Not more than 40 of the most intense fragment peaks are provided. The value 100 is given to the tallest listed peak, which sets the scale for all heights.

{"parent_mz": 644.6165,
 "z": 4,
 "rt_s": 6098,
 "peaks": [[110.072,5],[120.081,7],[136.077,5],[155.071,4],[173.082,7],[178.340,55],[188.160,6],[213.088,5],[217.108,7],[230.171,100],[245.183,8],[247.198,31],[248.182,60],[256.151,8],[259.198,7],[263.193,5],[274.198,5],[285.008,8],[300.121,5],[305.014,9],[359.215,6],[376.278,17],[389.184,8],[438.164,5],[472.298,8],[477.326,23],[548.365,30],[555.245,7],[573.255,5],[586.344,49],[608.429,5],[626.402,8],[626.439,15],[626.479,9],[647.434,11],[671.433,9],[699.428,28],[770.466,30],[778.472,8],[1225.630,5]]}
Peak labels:
- 230.171: whole tag
- 300.121: int. PDS
- 359.215: b1
- 376.278: y1
- 472.298: b2
- 477.326: y2
- 548.365: y3
- 573.255: int. PDSSSV
- 586.344: b3
- 647.434: y4
- 671.433: a4
- 699.428: b4
- 770.466: b5
- 778.472: y5
- 1225.630: b10-H2O
Suggested sequence: (tmt)-EINLAPDSSSVVVSGLMVATK(tmt) - confident
Modifications: a TMT 6/10/11-plex tag on the N-terminus and a TMT 6/10/11-plex tag on K21
Elemental formula: C107[13C]8H197N25[15N]2O36S
Monoisotopic mass: 2574.4344 Da
Share of listed intensity explained: 53%
Bond coverage: 10 of 20
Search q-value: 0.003
Protein match: Fibronectin (FN1, P02751)
Position in protein: 1858-1878
Protein's organism: Homo sapiens

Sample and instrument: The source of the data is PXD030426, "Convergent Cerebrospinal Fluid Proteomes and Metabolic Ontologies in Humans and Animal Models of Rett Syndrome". Organisms in this study: Homo sapiens and Rattus norvegicus. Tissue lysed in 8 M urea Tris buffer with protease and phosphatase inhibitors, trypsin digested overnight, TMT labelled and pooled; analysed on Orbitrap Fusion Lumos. The protease used was trypsin. Peptides were fragmented with HCD and the spectra were recorded on Orbitrap Fusion Lumos.